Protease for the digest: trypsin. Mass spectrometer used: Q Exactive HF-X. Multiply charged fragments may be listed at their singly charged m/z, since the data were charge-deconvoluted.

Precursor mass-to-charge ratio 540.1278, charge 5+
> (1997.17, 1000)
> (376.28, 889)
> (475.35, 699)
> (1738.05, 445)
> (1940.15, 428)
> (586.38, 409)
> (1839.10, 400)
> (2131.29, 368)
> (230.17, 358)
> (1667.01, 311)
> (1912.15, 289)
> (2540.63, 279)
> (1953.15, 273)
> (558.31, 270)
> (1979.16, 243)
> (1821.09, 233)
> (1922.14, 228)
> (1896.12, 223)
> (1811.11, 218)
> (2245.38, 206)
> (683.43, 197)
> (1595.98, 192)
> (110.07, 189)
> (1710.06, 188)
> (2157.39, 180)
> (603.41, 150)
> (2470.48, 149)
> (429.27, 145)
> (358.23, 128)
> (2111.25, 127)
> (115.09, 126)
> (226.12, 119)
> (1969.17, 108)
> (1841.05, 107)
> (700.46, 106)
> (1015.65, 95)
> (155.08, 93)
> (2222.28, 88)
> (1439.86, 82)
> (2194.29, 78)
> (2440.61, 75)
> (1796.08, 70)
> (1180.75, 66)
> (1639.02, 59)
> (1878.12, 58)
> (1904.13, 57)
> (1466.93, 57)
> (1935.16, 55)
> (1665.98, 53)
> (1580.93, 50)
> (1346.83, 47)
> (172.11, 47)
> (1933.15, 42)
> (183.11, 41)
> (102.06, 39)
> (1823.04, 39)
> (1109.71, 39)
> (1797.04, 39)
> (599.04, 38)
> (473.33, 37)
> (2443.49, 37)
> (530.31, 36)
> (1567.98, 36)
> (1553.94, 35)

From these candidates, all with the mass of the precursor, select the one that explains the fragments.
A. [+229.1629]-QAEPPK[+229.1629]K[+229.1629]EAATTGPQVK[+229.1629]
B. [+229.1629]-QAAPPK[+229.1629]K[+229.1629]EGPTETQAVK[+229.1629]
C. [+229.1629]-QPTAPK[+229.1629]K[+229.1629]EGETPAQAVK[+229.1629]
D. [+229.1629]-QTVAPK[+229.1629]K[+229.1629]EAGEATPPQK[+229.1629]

A, namely [+229.1629]-QAEPPK[+229.1629]K[+229.1629]EAATTGPQVK[+229.1629]. Match counts for b and y ions: 15 for A, 6 for B, 5 for C and 2 for D.

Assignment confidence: secure, 99%
Identified fragments:
376.28: y1 +K[+229.1629]
475.35: y2 +V
603.41: y3 +Q
700.46: y4 +P
358.23: b1 +[+229.1629]-Q
429.27: b2 +A
558.31: b3 +E
1466.93: b7
1595.98: b8 +E
1667.01: b9 +A
1738.05: b10 +A
1839.10: b11 +T
1940.15: b12 +T
1997.17: b13 +G
2222.28: b15 +PQ
586.38: y3-NH3
683.43: y4-NH3
1821.09: b11-H2O
1922.14: b12-H2O
1979.16: b13-H2O
530.31: a3
1567.98: a8
1639.02: a9
1710.06: a10
1811.11: a11
1912.15: a12
1969.17: a13
2194.29: a15
155.08: GP internal
226.12: PQ internal
1109.71: PPK[+229.1629]K[+229.1629]EA internal
102.06: imm E
230.17: whole tag